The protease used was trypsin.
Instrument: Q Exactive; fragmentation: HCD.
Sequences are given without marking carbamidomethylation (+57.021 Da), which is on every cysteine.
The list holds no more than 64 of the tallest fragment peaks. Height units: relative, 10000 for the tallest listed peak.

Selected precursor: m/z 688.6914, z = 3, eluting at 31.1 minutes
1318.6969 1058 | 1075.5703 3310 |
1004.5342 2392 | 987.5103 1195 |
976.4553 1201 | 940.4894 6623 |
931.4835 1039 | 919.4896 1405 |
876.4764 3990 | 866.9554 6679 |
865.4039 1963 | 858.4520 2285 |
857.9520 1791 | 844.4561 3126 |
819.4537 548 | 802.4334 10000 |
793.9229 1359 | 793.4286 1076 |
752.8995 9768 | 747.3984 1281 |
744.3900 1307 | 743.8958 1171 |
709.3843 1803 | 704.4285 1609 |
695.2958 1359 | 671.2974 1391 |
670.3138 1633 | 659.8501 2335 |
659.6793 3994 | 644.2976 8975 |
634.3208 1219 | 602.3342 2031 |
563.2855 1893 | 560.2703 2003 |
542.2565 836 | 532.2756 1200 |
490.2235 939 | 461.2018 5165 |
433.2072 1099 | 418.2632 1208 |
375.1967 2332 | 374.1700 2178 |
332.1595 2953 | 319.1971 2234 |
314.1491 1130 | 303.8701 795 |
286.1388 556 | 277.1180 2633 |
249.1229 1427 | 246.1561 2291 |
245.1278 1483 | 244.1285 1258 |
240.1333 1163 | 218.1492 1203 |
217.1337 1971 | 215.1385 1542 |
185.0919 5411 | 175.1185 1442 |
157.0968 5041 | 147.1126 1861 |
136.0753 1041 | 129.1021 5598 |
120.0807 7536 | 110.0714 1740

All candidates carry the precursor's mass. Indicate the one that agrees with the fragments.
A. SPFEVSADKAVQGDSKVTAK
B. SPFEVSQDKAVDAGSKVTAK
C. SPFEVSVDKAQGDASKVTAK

Answer: C
Matched fragment ions of the b and y series: 13 for A, 14 for B and 21 for C.

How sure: almost certain, 99%
Fragment ions: imm F at 120.08; y1-18 at 129.10; y1 at 147.11; a2 at 157.10; b2 at 185.09; PF-28 internal at 217.13; y2 at 218.15; DK internal at 244.13; PF internal at 245.13; FE-28 internal at 249.12; FE internal at 277.12; b3-18 at 314.15; y3 at 319.20; b3 at 332.16; PFE internal at 374.17; y4 at 418.26; a4 at 433.21; b4 at 461.20; a5 at 532.28; b5-18 at 542.26; b5 at 560.27; y12^2 at 602.33; y19^3 at 659.68; y13^2 at 659.85; y7 at 704.43; y14^2 at 709.38; y15-18^2 at 743.90; y15-17^2 at 744.39; y15^2 at 752.90; y16-18^2 at 793.43; y16-17^2 at 793.92; y16^2 at 802.43; y8 at 819.45; y17-18^2 at 857.95; y17-18^2 M+1 at 858.45; y17^2 at 866.96; y9 at 876.48; y18-18^2 at 931.48; y18^2 at 940.49; y10-17 at 987.51; y10 at 1004.53; y11 at 1075.57; y13 at 1318.70